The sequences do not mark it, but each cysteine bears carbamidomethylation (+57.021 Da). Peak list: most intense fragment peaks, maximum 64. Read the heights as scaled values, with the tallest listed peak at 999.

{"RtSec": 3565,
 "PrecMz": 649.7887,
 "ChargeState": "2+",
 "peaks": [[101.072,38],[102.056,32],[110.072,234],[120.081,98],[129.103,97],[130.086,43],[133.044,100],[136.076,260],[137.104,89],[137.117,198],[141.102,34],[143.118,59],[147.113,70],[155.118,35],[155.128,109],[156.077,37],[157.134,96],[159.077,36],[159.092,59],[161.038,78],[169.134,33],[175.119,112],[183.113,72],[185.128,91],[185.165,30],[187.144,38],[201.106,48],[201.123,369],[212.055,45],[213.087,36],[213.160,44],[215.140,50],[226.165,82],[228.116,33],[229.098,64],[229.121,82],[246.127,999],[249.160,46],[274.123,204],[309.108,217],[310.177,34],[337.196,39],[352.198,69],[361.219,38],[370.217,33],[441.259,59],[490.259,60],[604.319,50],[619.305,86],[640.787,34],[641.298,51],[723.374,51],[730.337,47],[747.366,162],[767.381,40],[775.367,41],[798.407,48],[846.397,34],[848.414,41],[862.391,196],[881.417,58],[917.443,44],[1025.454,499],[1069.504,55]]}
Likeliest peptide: CIYN[+0.9840]QEESVR (confidence 99%)
Chemical formula: C53H83N15O21S; Mass error: +1.5 ppm; Explained intensity: 45%; Backbone bonds with an ion: 7 of 9
Marked peaks:
246.13 a2
1025.45 y8
136.08 imm. Y
274.12 b2
862.39 y7
747.37 y6
175.12 y1
133.04 a1
619.31 y5
490.26 y4
730.34 y6-NH3
101.07 imm. Q
361.22 y3
640.79 precursor-H2O²⁺
102.06 imm. E

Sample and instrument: Sample organism: Homo sapiens. Tandem mass spectra were obtained by HCD.